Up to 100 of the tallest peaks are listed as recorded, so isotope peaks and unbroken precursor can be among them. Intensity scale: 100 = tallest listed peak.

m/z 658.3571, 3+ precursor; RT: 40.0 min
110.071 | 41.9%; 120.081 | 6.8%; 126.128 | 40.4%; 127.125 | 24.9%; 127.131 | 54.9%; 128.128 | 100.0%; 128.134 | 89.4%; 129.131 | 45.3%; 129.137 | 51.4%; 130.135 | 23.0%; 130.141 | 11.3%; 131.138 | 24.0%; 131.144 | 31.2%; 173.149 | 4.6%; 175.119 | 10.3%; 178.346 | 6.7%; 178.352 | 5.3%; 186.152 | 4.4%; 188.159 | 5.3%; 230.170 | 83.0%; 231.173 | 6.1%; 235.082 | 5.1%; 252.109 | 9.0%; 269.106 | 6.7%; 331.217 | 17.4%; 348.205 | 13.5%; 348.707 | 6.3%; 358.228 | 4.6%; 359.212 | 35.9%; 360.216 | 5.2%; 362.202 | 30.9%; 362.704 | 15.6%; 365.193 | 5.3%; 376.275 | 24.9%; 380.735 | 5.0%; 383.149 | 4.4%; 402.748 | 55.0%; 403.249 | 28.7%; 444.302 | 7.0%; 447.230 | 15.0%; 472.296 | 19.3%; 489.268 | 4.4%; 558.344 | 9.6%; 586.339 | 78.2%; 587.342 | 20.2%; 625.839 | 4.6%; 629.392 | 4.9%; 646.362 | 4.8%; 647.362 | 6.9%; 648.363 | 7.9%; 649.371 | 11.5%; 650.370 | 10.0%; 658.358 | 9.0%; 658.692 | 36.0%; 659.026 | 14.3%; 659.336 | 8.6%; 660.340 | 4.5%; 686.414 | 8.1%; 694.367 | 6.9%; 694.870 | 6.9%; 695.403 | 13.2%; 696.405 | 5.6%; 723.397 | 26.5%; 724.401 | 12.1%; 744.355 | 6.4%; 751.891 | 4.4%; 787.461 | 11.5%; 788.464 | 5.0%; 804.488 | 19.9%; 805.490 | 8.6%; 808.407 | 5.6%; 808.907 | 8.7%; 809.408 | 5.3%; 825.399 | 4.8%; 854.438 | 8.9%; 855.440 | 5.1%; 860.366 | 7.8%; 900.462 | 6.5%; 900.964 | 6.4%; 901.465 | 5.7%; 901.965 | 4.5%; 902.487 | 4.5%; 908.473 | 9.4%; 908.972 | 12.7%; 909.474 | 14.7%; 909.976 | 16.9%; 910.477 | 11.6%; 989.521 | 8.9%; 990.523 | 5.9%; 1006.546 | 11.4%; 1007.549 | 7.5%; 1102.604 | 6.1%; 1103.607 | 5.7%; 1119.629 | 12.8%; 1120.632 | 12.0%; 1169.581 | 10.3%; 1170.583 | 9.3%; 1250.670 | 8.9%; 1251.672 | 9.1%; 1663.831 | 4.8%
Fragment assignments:
* 376.28 = y1+
* 804.49 = y5+
* 402.75 = y5++
* 1006.55 = y7+
* 1119.63 = y8+
* 1250.67 = y9+
* 625.84 = y9++
* 694.37 = y10++
* 359.21 = b1+
* 472.30 = b2+
* 586.34 = b3+
* 723.40 = b4+
* 362.20 = b4++
* 854.44 = b5+
* 1169.58 = b8+
* 629.39 = y3-NH3+
* 686.41 = y4-NH3+
* 787.46 = y5-NH3+
* 902.49 = y6-NH3+
* 989.52 = y7-NH3+
* 1102.60 = y8-NH3+
* 331.22 = a1+
* 444.30 = a2+
* 558.34 = a3+
* 695.40 = a4+
* 658.36 = precursor+++
* 252.11 = int(NH)
* 269.11 = int(HM)
* 365.19 = int(LNH)
* 383.15 = int(NHM)
* 110.07 = imm. H
* 230.17 = tag ion
* 126.13 = reporter ion
* 127.13 = reporter ion
* 127.13 = reporter ion
* 128.13 = reporter ion
* 128.13 = reporter ion
* 129.13 = reporter ion
* 129.14 = reporter ion
* 130.14 = reporter ion
* 130.14 = reporter ion
* 131.14 = reporter ion
* 131.14 = reporter ion
* 231.17 = tag ion 13C
* 360.22 = b1+ 13C
* 362.70 = b4++ 13C
* 403.25 = y5++ 13C
* 587.34 = b3+ 13C
* 694.87 = y10++ 13C
* 696.41 = a4+ 13C
* 724.40 = b4+ 13C
* 788.46 = y5-NH3+ 13C
* 805.49 = y5+ 13C
* 855.44 = b5+ 13C
* 990.52 = y7-NH3+ 13C
* 1007.55 = y7+ 13C
* 1103.61 = y8-NH3+ 13C
* 1120.63 = y8+ 13C
* 1170.58 = b8+ 13C
* 1251.67 = y9+ 13C
Proposed peptides:
1. (tmt)-ELNHMLSDTGNRK(tmt) [secure, 99%]
Mods: a TMT 6/10/11-plex tag on the N-terminus and a TMT 6/10/11-plex tag on K13
Calculated mass: 1972.0566 Da
Error: -3.6 ppm
Matched intensity: 79%
Bond coverage: 8 of 12
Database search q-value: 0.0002
Stretches of unproven order: S7-D8, T9-R12

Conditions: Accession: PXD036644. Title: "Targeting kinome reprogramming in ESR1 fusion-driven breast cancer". Species in the dataset: Homo sapiens and Mus musculus. Conditions of this sample: material: patient-derived xenograft tumor; clinical group: ER-positive breast cancer; fraction: 04. Digest: trypsin. Instrument = LTQ Orbitrap; fragmentation = HCD.